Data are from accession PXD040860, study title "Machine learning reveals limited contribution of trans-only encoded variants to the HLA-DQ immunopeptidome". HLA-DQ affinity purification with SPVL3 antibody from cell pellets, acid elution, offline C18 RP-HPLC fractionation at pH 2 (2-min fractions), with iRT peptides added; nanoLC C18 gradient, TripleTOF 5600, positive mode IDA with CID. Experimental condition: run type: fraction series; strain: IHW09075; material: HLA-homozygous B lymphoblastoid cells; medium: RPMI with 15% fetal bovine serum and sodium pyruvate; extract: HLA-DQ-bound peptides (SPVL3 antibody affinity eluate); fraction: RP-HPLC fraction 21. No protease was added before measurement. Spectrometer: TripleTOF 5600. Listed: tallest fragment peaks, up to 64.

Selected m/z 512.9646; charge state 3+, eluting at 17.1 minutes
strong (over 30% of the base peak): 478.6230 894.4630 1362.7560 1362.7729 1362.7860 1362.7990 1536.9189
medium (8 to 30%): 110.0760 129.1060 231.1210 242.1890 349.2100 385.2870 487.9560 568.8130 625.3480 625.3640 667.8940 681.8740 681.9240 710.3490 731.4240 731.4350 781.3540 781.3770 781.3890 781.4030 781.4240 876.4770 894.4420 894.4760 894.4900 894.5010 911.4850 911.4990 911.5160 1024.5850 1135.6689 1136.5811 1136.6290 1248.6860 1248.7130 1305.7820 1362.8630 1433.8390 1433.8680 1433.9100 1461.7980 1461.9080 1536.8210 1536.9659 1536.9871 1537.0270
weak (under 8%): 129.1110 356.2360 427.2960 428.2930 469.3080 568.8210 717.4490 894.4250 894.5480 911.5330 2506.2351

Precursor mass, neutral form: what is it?
It comes to 1535.872 Da, via (m/z − 1.00728) × 3.

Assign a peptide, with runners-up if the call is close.
LKHSDEALKILGGVG
How sure: 99%

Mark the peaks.
- b(2), 242.1890
- b(6), 710.3490
- b(7), 781.3890
- b(8), 894.4630
- b(10), 1135.6689
- b(11), 1248.7130
- b(12), 1305.7820
- b(13), 1362.7729
- b(13)^2+, 681.8740
- b(14), 1461.7980
- b(14)^2+, 731.4240
- b(8)-H2O, 876.4770
- a(14), 1433.8390

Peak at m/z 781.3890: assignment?
At m/z 781.3890: b(7), corresponding to the first 7 residues (LKHSDEA), charge 1+.

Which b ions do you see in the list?
b2, b6, b7, b8, b10, b11, b12, b13 and b14.

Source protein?
Tetraspanin-31 (TSPAN31, Q12999), residues 165 to 179.

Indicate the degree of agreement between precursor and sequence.
The theoretical m/z is 512.9630, which gives an error of +3.1 ppm.